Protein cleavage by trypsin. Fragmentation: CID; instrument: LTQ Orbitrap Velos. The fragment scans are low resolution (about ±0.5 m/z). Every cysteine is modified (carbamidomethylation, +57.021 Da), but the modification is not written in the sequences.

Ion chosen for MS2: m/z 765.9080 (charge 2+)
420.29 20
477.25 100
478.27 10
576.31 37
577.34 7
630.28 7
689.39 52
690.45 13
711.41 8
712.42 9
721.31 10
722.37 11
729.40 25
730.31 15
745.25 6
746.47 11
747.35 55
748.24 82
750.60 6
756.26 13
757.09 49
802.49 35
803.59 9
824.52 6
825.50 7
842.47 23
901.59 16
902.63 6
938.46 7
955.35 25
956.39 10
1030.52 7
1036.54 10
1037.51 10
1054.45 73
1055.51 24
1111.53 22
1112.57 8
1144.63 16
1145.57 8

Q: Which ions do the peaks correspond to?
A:
477.25	y5
1054.45	b10
689.39	y7
757.09	parent-H2O²⁺
576.31	y6
802.49	y8
729.40	b7
1055.51	b10 13C
842.47	b8
1111.53	b11
420.29	y4
901.59	y9
1144.63	y11
730.31	b7 13C
690.45	y7 13C
478.27	y5 13C
1036.54	b10-H2O
712.42	b7-NH3
803.59	y8 13C
711.41	b7-H2O
1112.57	b11 13C
1145.57	y11 13C
825.50	b8-NH3
577.34	y6 13C
630.28	b6
1030.52	y10
938.46	b9-NH3
824.52	b8-H2O
902.63	y9 13C

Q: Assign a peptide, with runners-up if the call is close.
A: ASDINEVILVGGSTR [0.99]